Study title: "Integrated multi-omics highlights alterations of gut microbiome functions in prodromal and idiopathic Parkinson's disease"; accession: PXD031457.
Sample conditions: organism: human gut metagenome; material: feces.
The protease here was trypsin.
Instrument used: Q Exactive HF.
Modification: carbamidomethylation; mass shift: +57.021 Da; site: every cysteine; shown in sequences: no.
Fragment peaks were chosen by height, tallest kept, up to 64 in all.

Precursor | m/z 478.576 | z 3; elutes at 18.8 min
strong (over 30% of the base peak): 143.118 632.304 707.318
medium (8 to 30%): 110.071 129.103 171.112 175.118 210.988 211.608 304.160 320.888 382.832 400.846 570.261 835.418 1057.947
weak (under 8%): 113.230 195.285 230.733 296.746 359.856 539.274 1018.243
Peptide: AVGEIEKHHEER
Confidence in the match: confident
PTMs: none
Molecular formula: C60H96N20O21
Theoretical neutral mass: 1432.7059 Da
Cleavages seen: 7 of 11
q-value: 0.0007
Precursor neutral mass: 1432.706 Da
Order taken from the database: A1-V2, G3-E4, I5-E6, H9-E10
Matched peaks:
175.118,y1
304.160,y2
570.261,y4
707.318,y5
835.418,y6
539.274,y8^2
632.304,y10^2
171.112,b2
143.118,a2
110.071,imm(H)